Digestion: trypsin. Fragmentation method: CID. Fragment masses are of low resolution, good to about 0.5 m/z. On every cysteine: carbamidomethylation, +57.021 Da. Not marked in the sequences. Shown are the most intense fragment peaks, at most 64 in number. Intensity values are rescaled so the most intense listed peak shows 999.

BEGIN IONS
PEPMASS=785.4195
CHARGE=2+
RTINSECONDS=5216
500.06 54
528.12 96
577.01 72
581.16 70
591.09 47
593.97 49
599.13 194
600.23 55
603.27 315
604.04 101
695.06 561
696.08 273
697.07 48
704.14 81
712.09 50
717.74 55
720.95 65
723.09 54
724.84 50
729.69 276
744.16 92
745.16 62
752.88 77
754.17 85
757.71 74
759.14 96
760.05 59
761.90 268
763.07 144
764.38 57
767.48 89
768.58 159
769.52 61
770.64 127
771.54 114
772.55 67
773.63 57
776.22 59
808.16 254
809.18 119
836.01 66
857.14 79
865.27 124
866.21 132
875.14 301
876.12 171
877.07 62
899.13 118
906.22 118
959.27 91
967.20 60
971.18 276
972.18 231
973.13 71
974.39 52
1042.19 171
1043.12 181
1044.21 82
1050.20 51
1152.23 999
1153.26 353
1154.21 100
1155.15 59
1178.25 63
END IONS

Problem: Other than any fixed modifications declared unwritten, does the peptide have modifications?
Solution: None to report.

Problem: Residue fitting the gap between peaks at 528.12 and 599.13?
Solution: Spacing 71.01 -> alanine (A), residue mass 71.04.

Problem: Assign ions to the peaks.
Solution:
a5+: 500.06
b5+: 528.12
b6+: 599.13
b6+ 13C: 600.23
y5+: 695.06
y5+ 13C: 696.08
b7-H2O+: 744.16
prec-H2O++: 776.22
y6+: 808.16
y6+ 13C: 809.18
b8-H2O+: 857.14
b8+: 875.14
b8+ 13C: 876.12
y7+: 971.18
y8+: 1042.19

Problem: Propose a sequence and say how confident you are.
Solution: SLVDIAYIPFFER (near certain, 99%)

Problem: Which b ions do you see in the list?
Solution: b5, b6 and b8.

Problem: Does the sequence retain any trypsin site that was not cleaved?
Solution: No missed cleavages.